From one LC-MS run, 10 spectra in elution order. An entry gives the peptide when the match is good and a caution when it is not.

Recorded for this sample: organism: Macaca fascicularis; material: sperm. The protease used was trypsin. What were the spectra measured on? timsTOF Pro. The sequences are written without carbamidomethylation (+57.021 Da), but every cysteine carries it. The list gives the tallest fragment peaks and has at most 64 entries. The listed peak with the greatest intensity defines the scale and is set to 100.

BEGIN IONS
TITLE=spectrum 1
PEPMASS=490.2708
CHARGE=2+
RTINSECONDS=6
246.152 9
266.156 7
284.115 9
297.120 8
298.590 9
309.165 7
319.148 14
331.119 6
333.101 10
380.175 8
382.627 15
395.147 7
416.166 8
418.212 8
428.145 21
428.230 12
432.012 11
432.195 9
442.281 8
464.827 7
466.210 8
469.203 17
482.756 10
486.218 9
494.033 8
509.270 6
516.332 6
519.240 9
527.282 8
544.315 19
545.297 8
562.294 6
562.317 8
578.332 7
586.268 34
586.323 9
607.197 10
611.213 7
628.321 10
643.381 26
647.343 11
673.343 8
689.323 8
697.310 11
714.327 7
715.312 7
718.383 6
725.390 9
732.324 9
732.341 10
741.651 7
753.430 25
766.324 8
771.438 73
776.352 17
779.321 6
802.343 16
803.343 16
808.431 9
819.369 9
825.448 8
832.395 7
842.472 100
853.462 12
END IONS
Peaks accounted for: [(246.15, "y2 +AR"), (544.32, "y5 +VAQ"), (643.38, "y6 +V"), (771.44, "y7 +Q"), (842.47, "y8 +A"), (527.28, "y5-17"), (825.45, "y8-17"), (319.15, "b3-18"), (418.21, "b4-18"), (309.17, "a3")]
Candidates, best first:
1) HAQVVAQAR - 99%
Chemical formula: C41H70N16O12
Explained intensity: 33%
Observed mass: 978.527 Da
Specificity: one end was not made by the enzyme
Order not shown by the fragments: V5-Q7, A8-R9

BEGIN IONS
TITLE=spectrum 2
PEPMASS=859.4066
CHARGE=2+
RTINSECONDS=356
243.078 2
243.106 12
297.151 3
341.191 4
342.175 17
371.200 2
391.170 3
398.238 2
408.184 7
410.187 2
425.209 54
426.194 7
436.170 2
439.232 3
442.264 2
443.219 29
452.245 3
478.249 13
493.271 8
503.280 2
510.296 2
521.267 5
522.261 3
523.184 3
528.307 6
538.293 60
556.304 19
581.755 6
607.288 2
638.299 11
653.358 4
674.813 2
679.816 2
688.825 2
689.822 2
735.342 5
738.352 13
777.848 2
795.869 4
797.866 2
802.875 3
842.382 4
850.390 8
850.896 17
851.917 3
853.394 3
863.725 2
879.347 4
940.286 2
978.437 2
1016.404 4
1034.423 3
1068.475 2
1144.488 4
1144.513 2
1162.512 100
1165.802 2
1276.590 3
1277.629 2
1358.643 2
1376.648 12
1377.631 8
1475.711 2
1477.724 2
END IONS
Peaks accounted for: [(341.19, "y3 +GHK"), (478.25, "y4 +H"), (607.29, "y5 +E"), (735.34, "y6 +Q"), (850.39, "y7 +D"), (978.44, "y8 +Q"), (1162.51, "y10 +PS"), (581.76, "y10^2+"), (638.30, "y11^2+ +I"), (1376.65, "y12 +T"), (688.83, "y12^2+"), (1475.71, "y13 +V"), (738.35, "y13^2+"), (243.11, "b2 +NQ"), (342.18, "b3 +V"), (443.22, "b4 +T"), (556.30, "b5 +I"), (653.36, "b6 +P"), (1377.63, "b12"), (1144.51, "y10-18"), (1358.64, "y12-18"), (679.82, "y12-18^2+"), (425.21, "b4-18"), (426.19, "b4-17"), (538.29, "b5-18"), (777.85, "b14-17^2+"), (528.31, "a5"), (850.90, "prec-17^2+"), (442.26, "int(QVTI)")]
Candidates, best first:
1) NQVTIPSQDQEHGHK - 99%
Chemical formula: C71H112N24O26
Explained intensity: 80%
Observed mass: 1716.799 Da
Specificity: one end was not made by the enzyme
Order not shown by the fragments: N1-Q2, G13-K15

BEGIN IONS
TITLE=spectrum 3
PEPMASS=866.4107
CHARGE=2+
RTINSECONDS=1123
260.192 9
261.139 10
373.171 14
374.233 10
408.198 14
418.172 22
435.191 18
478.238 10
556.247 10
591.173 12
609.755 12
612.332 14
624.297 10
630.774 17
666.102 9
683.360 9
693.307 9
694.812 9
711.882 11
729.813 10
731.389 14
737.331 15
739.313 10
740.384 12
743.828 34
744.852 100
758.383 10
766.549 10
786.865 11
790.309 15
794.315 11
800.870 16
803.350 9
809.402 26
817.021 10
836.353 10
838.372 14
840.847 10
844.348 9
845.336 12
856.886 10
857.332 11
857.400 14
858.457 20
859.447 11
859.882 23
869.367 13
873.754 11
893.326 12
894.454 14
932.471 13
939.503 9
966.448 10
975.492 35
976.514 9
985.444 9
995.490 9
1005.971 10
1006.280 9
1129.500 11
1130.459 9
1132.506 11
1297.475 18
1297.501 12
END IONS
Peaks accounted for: [(374.23, "y3 +LNK"), (731.39, "y6 +EID"), (894.45, "y7 +Y"), (995.49, "y8 +T"), (744.85, "y12^2+"), (478.24, "b4"), (737.33, "b6 +MQ"), (838.37, "b7 +T"), (1130.46, "b9 +YE"), (857.40, "prec-18^2+")]
Candidates, best first:
1) DKPHMQTYEIDLNK - 80%
2) none of these - 20%
Observed mass: 1730.807 Da

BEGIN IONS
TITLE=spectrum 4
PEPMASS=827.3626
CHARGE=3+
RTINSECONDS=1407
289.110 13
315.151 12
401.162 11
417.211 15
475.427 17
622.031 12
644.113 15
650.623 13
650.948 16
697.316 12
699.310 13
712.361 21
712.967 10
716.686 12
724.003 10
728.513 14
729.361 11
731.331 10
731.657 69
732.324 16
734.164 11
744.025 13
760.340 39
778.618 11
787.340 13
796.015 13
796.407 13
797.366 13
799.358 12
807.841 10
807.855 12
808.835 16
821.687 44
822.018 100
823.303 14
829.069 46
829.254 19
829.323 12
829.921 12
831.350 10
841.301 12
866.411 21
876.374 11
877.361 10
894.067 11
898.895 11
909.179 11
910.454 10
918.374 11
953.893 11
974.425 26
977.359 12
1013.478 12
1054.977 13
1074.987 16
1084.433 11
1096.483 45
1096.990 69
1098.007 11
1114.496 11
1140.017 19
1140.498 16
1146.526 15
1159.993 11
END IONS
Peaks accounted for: [(712.36, "y6"), (807.84, "y14^2+"), (876.37, "y15^2+ +H"), (974.43, "y17^2+ +PV"), (1096.48, "y19^2+ +PF"), (731.33, "y19^3+"), (1140.02, "y20^2+ +S"), (760.34, "y20^3+"), (289.11, "b3 +SNS"), (729.36, "b7"), (866.41, "b8 +H"), (821.69, "prec-17^3+"), (822.02, "prec-17^3+ isotope"), (1096.99, "y19^2+ isotope")]
Candidates, best first:
1) SNSPFPVHPGTPECCTHEGLEK - 75%
2) none of these - 25%
Observed mass: 2479.066 Da

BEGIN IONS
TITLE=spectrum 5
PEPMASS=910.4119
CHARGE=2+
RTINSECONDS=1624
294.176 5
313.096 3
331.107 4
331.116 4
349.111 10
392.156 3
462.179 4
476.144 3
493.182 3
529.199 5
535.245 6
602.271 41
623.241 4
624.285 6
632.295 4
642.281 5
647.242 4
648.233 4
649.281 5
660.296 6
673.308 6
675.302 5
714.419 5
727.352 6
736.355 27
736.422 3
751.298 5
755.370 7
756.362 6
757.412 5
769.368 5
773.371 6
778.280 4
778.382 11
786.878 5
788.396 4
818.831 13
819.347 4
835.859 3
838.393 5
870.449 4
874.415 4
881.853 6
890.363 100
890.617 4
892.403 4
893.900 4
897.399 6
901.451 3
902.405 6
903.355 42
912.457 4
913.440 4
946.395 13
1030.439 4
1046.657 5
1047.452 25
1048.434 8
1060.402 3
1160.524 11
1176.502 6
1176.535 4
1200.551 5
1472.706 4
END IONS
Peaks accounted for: [(602.27, "y5"), (673.31, "y6 +A"), (946.40, "y9 +GDT"), (1047.45, "y10 +T"), (1160.52, "y11 +L"), (736.36, "y14^2+ +PTL"), (786.88, "y15^2+ +T"), (349.11, "b3 +CST"), (660.30, "b6 +PTL"), (773.37, "b7 +L"), (874.42, "b8 +T"), (727.35, "y14-18^2+"), (331.11, "b3-18"), (529.20, "b5-18"), (642.28, "b6-18"), (755.37, "b7-18"), (913.44, "b9-18"), (1200.55, "b12-18"), (632.30, "a6")]
Candidates, best first:
1) CSTPTLLTGDTAPEDNK - 90%
Chemical formula: C74H122N20O31S
Explained intensity: 35%
Observed mass: 1818.809 Da
Specificity: one end was not made by the enzyme
Order not shown by the fragments: C1-S2, P4-L6, G9-T11, P13-K17

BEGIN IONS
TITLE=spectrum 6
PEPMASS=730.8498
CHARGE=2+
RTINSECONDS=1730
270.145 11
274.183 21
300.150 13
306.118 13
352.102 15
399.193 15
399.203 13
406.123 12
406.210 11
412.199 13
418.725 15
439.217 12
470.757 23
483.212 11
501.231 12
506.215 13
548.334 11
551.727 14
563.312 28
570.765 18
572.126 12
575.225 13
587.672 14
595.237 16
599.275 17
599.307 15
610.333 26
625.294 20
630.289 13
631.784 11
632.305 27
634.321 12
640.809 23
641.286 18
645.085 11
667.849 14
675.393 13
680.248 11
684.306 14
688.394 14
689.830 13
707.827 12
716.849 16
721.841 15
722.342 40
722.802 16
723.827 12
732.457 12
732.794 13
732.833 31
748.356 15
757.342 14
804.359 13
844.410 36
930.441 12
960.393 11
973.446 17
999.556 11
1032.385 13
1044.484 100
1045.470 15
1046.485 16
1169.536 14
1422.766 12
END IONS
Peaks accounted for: [(274.18, "y2 +VR"), (844.41, "y8"), (973.45, "y9 +E"), (1044.48, "y10 +A"), (270.15, "b3 +TPA"), (641.29, "y6-17"), (399.20, "b4-18"), (599.28, "b6-18"), (721.84, "prec-18^2+"), (722.34, "prec-17^2+")]
Candidates, best first:
1) TPAFAESVT[Dehydrated]EGDVR - 15%
2) TPAFAESVTEGD[Dehydrated]VR - 10%
3) TPAFAESVTE[Dehydrated]GDVR - 10%
4) TPAFAES[Dehydrated]VTEGDVR - 5%
5) none of these - 60%
The peaks do not settle the modification site.
Observed mass: 1459.685 Da

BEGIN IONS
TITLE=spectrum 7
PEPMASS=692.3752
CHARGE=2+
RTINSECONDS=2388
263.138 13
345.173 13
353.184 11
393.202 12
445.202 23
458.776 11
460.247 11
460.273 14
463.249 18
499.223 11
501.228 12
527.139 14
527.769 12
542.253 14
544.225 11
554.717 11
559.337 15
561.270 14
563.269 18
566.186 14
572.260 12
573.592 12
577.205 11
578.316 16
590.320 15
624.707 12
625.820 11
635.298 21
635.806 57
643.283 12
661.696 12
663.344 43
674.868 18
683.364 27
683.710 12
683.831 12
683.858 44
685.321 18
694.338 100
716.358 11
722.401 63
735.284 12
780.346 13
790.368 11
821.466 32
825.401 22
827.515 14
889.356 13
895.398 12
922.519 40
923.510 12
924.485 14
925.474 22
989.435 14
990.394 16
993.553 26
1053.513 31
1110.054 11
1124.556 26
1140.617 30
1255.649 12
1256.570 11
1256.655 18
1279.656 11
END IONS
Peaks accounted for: [(460.27, "y4"), (559.34, "y5 +V"), (722.40, "y6 +Y"), (821.47, "y7 +V"), (922.52, "y8 +T"), (993.55, "y9 +A"), (1140.62, "y10 +F"), (1255.65, "y11 +D"), (563.27, "b5"), (825.40, "b7 +VY"), (924.49, "b8 +V"), (1053.51, "b9 +E"), (1124.56, "b10 +A"), (445.20, "b4-17"), (683.36, "prec-18^2+"), (683.86, "prec-17^2+"), (463.25, "int(TVYV)"), (1256.66, "y11 isotope")]
Candidates, best first:
1) KDFATVYVEAIK - 99%
Chemical formula: C65H102N14O19
Explained intensity: 38%
Observed mass: 1382.736 Da
Specificity: one end was not made by the enzyme
Order not shown by the fragments: I11-K12

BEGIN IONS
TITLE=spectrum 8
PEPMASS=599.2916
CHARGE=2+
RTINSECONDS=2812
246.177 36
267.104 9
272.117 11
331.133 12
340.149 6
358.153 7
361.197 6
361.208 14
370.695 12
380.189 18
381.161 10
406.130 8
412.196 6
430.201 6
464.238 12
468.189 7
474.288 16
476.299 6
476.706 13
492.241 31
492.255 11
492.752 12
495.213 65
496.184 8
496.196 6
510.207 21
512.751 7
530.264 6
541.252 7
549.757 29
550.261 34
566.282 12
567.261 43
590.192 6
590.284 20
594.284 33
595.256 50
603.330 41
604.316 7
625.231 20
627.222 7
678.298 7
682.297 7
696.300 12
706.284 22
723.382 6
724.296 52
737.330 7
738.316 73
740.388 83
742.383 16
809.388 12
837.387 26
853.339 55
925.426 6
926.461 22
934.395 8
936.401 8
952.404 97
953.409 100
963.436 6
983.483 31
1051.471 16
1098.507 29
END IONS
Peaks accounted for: [(246.18, "y2 +VK"), (361.21, "y3 +D"), (474.29, "y4 +I"), (603.33, "y5 +E"), (740.39, "y6 +H"), (370.70, "y6^2+"), (926.46, "y7 +W"), (983.48, "y8 +G"), (492.24, "y8^2+"), (1098.51, "y9 +D"), (549.76, "y9^2+"), (272.12, "b3 +VDG"), (595.26, "b5 +WH"), (724.30, "b6 +E"), (837.39, "b7 +I"), (952.40, "b8 +D"), (476.71, "b8^2+"), (1051.47, "b9 +V"), (541.25, "y9-17^2+"), (706.28, "b6-18"), (934.40, "b8-18"), (567.26, "a5"), (696.30, "a6"), (809.39, "a7"), (590.28, "prec-18^2+"), (267.10, "int(HE)"), (380.19, "int(HEI)"), (381.16, "int(GWH)"), (495.21, "int(HEID)"), (510.21, "int(GWHE)"), (550.26, "y9^2+ isotope"), (953.41, "b8 isotope")]
Candidates, best first:
1) VDGWHEIDVK - 99%
Chemical formula: C54H80N14O17
Explained intensity: 71%
Observed mass: 1196.569 Da
Specificity: one end was not made by the enzyme
Order not shown by the fragments: none

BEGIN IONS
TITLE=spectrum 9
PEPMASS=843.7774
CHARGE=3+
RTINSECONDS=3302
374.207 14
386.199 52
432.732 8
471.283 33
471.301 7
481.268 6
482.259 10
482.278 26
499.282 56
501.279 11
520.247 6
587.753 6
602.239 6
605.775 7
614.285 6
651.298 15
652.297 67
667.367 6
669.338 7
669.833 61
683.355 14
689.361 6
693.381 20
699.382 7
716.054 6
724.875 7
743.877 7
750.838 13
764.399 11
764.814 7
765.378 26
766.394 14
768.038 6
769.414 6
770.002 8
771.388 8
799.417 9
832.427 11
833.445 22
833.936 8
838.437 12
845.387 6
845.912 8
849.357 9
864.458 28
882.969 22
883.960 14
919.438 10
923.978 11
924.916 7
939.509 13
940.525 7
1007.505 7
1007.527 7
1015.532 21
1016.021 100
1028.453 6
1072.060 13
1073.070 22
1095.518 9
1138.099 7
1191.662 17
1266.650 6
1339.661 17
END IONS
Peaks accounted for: [(374.21, "y3 +AQR"), (652.30, "y5 +YN[Deamidated]"), (765.38, "y6 +L"), (864.46, "y7 +V"), (432.73, "y7^2+"), (669.83, "y11^2+"), (923.98, "y16^2+"), (1016.02, "y18^2+ +PS"), (386.20, "b4"), (499.28, "b5 +L"), (683.36, "b7 +PS"), (1191.66, "b12"), (833.45, "b16^2+"), (882.97, "b17^2+ +V"), (939.51, "b18^2+ +L"), (1007.51, "y18-17^2+"), (481.27, "b5-18"), (482.26, "b5-17")]
Candidates, best first:
1) LSGQLPSPSKPVPFTEVLYN[Deamidated]AQR - 85%
2) none of these - 15%
Chemical formula: C115H181N29O35
Explained intensity: 53%
Observed mass: 2528.310 Da
Order not shown by the fragments: L1-Q4, P6-S7, P8-V12, P13-E16, Y19-N20, A21-R23

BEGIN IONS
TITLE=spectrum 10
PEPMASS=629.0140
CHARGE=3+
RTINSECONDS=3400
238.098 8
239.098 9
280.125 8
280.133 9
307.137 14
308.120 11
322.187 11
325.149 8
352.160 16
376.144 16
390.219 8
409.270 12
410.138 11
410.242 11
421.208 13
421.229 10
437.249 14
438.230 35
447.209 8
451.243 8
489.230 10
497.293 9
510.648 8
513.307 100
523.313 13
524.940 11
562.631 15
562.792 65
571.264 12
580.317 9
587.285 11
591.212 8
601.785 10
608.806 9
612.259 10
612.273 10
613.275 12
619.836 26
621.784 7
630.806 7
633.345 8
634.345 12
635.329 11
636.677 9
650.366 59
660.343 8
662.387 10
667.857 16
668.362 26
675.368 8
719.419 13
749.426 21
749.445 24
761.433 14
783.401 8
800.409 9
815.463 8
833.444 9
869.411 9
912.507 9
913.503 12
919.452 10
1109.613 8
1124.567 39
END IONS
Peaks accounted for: [(513.31, "y4"), (650.37, "y5 +H"), (749.45, "y6 +V"), (912.51, "y7 +Y"), (1124.57, "y9 +PD"), (562.79, "y9^2+"), (667.86, "y11^2+ +PL"), (438.23, "b4"), (761.43, "b7 +LPL"), (633.35, "y5-17"), (421.21, "b4-17"), (325.15, "int(LN[Ammonia-loss]N)"), (376.14, "int(PDY)"), (489.23, "int(LPDY)"), (612.27, "int(PDYVH)"), (668.36, "y11^2+ isotope")]
Candidates, best first:
1) LLN[Ammonia-loss]NLPLPDYVHPQLR - 20%
2) LLNN[Ammonia-loss]LPLPDYVHPQLR - 20%
3) none of these - 60%
The peaks do not settle the modification site.
Observed mass: 1884.020 Da